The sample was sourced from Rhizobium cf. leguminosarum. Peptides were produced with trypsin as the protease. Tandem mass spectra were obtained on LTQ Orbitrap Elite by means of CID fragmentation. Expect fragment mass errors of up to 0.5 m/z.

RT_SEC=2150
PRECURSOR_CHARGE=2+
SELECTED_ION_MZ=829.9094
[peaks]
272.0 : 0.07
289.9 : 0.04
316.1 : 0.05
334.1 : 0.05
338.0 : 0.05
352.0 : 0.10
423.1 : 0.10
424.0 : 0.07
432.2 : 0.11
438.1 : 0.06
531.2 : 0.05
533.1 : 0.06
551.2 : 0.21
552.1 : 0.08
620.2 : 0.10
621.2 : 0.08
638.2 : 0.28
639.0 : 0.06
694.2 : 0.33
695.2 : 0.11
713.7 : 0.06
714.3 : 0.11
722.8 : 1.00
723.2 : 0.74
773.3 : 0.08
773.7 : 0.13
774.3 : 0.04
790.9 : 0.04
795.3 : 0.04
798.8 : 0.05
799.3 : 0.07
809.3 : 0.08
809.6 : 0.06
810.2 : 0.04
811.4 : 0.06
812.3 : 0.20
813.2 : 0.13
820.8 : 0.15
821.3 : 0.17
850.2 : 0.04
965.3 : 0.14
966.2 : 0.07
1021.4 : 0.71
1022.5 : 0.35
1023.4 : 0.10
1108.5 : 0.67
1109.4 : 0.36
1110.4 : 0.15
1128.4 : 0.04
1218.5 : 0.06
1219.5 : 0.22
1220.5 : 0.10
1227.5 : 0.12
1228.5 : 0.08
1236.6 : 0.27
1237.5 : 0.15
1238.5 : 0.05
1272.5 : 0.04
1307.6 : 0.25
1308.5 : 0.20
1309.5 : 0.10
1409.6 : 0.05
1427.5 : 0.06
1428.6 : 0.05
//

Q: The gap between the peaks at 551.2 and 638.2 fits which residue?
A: Gap of 87.0 observed, consistent with residue mass 87.0 for serine (S).

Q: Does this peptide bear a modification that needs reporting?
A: No, there is none to report.

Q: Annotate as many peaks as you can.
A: {"432.2": "y4", "531.2": "y5 +V", "694.2": "y6 +Y", "809.3": "y7 +D", "1021.4": "y9 +PD", "1108.5": "y10 +S", "1236.6": "y11 +Q", "1307.6": "y12 +A", "722.8": "y13²⁺ +H", "773.3": "y14²⁺ +T", "352.0": "b3 +ITH", "423.1": "b4 +A", "551.2": "b5 +Q", "638.2": "b6 +S", "850.2": "b8 +PD", "965.3": "b9 +D", "1128.4": "b10 +Y", "1227.5": "b11 +V", "1218.5": "y11-H2O", "1219.5": "y11-NH3", "334.1": "b3-H2O", "533.1": "b5-H2O", "620.2": "b6-H2O", "1409.6": "b13-H2O", "820.8": "precursor-H2O²⁺", "552.1": "b5 13C", "639.0": "b6 13C", "695.2": "y6 13C", "966.2": "b9 13C", "1022.5": "y9 13C", "1109.4": "y10 13C", "1220.5": "y11-NH3 13C", "1228.5": "b11 13C", "1237.5": "y11 13C", "1308.5": "y12 13C"}

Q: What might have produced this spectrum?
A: ITHAQSPDDYVSIGR (prob. 0.99)

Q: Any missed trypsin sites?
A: None were missed.

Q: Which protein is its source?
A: Formyltetrahydrofolate deformylase (EHI47_33420, A0A444HKM6, Rhizobium leguminosarum), residues 92 to 106; the same sequence is also encoded elsewhere (other genes: 2).

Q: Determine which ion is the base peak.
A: That peak, m/z 722.8, is y13²⁺: the last 13 residues (HAQSPDDYVSIGR), charge 2+.

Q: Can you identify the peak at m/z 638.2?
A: m/z 638.2 is b6: the first 6 residues (ITHAQS), charge 1+.